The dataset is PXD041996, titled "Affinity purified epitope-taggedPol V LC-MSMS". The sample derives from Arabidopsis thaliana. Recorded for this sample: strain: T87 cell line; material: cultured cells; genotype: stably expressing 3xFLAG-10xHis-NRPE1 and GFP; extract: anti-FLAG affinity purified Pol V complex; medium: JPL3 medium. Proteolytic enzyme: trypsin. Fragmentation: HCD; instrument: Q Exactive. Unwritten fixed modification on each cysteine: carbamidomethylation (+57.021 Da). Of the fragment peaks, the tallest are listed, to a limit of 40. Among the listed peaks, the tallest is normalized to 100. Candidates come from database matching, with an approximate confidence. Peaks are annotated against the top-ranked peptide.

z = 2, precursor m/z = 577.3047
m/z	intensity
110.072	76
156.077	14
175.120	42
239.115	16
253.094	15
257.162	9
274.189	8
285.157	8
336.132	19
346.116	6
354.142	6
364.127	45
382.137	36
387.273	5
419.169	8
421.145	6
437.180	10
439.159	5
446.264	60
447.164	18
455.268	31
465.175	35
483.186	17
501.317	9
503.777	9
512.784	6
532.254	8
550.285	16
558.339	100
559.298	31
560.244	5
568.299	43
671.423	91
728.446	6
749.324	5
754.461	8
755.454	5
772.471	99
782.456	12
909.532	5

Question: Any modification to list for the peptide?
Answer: The answer is no.

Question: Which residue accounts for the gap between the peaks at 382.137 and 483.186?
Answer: The observed gap, 101.049, agrees with the residue mass of threonine (T), 101.048.

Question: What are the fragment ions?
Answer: 558.339 -> y5 | 772.471 -> y7 | 671.423 -> y6 | 110.072 -> immonium H | 446.264 -> y8-H2O²⁺ | 364.127 -> b3-H2O | 568.299 -> prec-H2O²⁺ | 175.120 -> y1 | 382.137 -> b3 | 465.175 -> b4-H2O | 455.268 -> y8²⁺ | 483.186 -> b4 | 239.115 -> HT internal | 253.094 -> DH internal | 257.162 -> y2-NH3 | 503.777 -> y9-H2O²⁺ | 501.317 -> y4 | 754.461 -> y7-H2O | 274.189 -> y2 | 285.157 -> IGN internal | 512.784 -> y9²⁺ | 354.142 -> a3 | 387.273 -> y3 | 909.532 -> y8 | 749.324 -> b7-H2O

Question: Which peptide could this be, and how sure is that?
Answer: EDHTIGNIVR
Probability correct: 99%